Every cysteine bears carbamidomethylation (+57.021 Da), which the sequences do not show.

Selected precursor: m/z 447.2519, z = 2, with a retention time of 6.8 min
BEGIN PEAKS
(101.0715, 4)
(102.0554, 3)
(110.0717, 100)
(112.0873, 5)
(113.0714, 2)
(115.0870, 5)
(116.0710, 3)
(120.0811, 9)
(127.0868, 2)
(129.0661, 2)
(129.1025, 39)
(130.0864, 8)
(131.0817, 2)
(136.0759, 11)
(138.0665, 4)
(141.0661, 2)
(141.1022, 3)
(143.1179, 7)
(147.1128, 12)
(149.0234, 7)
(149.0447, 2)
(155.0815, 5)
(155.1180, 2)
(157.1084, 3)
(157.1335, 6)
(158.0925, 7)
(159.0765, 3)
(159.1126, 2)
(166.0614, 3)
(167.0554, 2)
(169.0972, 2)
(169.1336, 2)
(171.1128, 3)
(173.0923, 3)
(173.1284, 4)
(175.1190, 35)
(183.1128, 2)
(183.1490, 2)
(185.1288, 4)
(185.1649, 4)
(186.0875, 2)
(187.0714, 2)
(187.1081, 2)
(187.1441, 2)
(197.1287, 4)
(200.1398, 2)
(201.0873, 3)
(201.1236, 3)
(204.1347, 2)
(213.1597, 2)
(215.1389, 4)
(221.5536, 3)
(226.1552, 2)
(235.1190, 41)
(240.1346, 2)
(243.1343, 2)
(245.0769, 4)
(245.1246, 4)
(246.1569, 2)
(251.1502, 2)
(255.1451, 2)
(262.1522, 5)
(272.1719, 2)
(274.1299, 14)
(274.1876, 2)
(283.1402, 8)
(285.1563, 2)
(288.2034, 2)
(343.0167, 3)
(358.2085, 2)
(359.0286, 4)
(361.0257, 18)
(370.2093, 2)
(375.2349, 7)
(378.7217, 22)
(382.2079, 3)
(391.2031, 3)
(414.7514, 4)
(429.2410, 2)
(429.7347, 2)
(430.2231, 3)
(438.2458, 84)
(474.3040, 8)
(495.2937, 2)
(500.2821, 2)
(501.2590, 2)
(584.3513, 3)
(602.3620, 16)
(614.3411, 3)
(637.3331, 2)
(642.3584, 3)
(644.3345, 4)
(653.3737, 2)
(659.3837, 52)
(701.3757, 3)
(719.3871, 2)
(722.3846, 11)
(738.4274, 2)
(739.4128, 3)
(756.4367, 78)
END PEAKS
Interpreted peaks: Imm-Q = 101.07; Imm-H = 110.07; Imm-R-NH3 = 112.09; PG-CO internal = 127.09; PG internal = 155.08; y1-H2O = 157.11; y1-NH3 = 158.09; LS-CO internal = 173.13; y1 = 175.12; LS-H2O internal = 183.11; VL-CO internal = 185.16; GQ internal = 186.09; LS internal = 201.12; VL internal = 213.16; b2 = 235.12; y2-NH3 = 245.12; y2 = 262.15; b3-H2O = 274.13; PGQ internal = 283.14; GQV internal = 285.16; y3-NH3 = 358.21; y7-NH3^2+ = 370.21; y3 = 375.23; y7^2+ = 378.72; PGQV internal = 382.21; precursor-H2O^2+ = 438.25; y4 = 474.30; PGQVL internal = 495.29; b5-H2O = 501.26; y5-H2O = 584.35; y5 = 602.36; b6-H2O = 614.34; y6-NH3 = 642.36; y6 = 659.38; b7-H2O = 701.38; b7 = 719.39; y7-H2O = 738.43; y7-NH3 = 739.41; y7 = 756.44
Top candidate: HPGQVLSR (almost certain, 99%)
Error: +1.5 ppm | Cleavages seen: 7 of 7 | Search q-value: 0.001 | Order taken from the database: none

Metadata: Sample details: organism: Homo sapiens; material: ancient dental calculus; protein fraction: insoluble (GuHCl). The digesting enzyme was trypsin.